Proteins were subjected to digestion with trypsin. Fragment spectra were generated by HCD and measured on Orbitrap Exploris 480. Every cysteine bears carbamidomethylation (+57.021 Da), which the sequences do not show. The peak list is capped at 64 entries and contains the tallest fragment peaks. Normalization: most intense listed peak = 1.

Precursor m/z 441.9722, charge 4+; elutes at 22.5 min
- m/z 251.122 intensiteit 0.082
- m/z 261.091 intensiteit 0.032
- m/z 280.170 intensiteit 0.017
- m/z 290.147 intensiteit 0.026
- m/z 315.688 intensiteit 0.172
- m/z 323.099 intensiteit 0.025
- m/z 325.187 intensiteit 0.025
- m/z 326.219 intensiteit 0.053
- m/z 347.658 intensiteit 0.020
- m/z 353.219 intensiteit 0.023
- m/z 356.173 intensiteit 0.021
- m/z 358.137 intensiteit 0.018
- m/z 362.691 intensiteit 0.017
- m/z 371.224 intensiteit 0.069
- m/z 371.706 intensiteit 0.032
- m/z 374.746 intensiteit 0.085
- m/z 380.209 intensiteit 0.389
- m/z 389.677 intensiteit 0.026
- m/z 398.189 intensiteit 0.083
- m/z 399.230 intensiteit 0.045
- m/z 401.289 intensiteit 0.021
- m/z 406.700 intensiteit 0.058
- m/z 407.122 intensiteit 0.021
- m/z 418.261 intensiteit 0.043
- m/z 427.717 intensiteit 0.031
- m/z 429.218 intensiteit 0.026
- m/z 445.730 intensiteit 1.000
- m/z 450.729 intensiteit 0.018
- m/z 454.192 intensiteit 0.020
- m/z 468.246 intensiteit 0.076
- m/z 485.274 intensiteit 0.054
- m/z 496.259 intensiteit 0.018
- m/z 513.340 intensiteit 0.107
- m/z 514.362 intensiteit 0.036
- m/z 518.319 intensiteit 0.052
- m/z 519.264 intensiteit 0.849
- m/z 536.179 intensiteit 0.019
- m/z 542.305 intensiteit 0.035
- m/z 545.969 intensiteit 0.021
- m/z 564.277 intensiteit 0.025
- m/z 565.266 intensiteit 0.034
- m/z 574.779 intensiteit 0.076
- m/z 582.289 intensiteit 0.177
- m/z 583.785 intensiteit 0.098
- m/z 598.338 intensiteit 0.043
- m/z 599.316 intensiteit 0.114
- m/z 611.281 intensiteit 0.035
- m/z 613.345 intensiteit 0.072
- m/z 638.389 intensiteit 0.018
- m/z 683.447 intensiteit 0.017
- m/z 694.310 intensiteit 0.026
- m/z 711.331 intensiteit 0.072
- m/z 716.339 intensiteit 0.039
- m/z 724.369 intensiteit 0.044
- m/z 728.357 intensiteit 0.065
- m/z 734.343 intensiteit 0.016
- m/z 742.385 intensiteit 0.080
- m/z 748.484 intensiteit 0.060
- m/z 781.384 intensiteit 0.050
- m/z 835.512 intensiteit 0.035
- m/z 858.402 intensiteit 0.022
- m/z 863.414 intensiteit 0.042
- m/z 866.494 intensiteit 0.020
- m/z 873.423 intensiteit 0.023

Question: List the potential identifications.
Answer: KLENNEFMEALRDR (confidence 99%)

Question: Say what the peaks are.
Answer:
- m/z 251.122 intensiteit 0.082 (none)
- m/z 261.091 intensiteit 0.032 (int. ME)
- m/z 280.170 intensiteit 0.017 (y4 2+)
- m/z 290.147 intensiteit 0.026 (y2)
- m/z 315.688 intensiteit 0.172 (y5 2+)
- m/z 323.099 intensiteit 0.025 (none)
- m/z 325.187 intensiteit 0.025 (none)
- m/z 326.219 intensiteit 0.053 (none)
- m/z 347.658 intensiteit 0.020 (none)
- m/z 353.219 intensiteit 0.023 (b3-H2O)
- m/z 356.173 intensiteit 0.021 (b6-NH3 2+)
- m/z 358.137 intensiteit 0.018 (int. ENN)
- m/z 362.691 intensiteit 0.017 (none)
- m/z 371.224 intensiteit 0.069 (none)
- m/z 371.706 intensiteit 0.032 (none)
- m/z 374.746 intensiteit 0.085 (none)
- m/z 380.209 intensiteit 0.389 (y6 2+)
- m/z 389.677 intensiteit 0.026 (none)
- m/z 398.189 intensiteit 0.083 (none)
- m/z 399.230 intensiteit 0.045 (none)
- m/z 401.289 intensiteit 0.021 (none)
- m/z 406.700 intensiteit 0.058 (none)
- m/z 407.122 intensiteit 0.021 (none)
- m/z 418.261 intensiteit 0.043 (none)
- m/z 427.717 intensiteit 0.031 (none)
- m/z 429.218 intensiteit 0.026 (y3-NH3)
- m/z 445.730 intensiteit 1.000 (y7 2+)
- m/z 450.729 intensiteit 0.018 (none)
- m/z 454.192 intensiteit 0.020 (none)
- m/z 468.246 intensiteit 0.076 (b4-NH3)
- m/z 485.274 intensiteit 0.054 (b4)
- m/z 496.259 intensiteit 0.018 (none)
- m/z 513.340 intensiteit 0.107 (none)
- m/z 514.362 intensiteit 0.036 (none)
- m/z 518.319 intensiteit 0.052 (none)
- m/z 519.264 intensiteit 0.849 (y8 2+)
- m/z 536.179 intensiteit 0.019 (none)
- m/z 542.305 intensiteit 0.035 (y4-NH3)
- m/z 545.969 intensiteit 0.021 (none)
- m/z 564.277 intensiteit 0.025 (none)
- m/z 565.266 intensiteit 0.034 (none)
- m/z 574.779 intensiteit 0.076 (y9-H2O 2+)
- m/z 582.289 intensiteit 0.177 (b5-NH3)
- m/z 583.785 intensiteit 0.098 (y9 2+)
- m/z 598.338 intensiteit 0.043 (none)
- m/z 599.316 intensiteit 0.114 (b5)
- m/z 611.281 intensiteit 0.035 (none)
- m/z 613.345 intensiteit 0.072 (y5-NH3)
- m/z 638.389 intensiteit 0.018 (none)
- m/z 683.447 intensiteit 0.017 (none)
- m/z 694.310 intensiteit 0.026 (none)
- m/z 711.331 intensiteit 0.072 (b6-NH3)
- m/z 716.339 intensiteit 0.039 (none)
- m/z 724.369 intensiteit 0.044 (none)
- m/z 728.357 intensiteit 0.065 (b6)
- m/z 734.343 intensiteit 0.016 (none)
- m/z 742.385 intensiteit 0.080 (y6-NH3)
- m/z 748.484 intensiteit 0.060 (none)
- m/z 781.384 intensiteit 0.050 (none)
- m/z 835.512 intensiteit 0.035 (none)
- m/z 858.402 intensiteit 0.022 (b7-NH3)
- m/z 863.414 intensiteit 0.042 (none)
- m/z 866.494 intensiteit 0.020 (none)
- m/z 873.423 intensiteit 0.023 (y7-NH3)

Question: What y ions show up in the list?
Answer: y2, y4, y5, y6, y7, y8 and y9.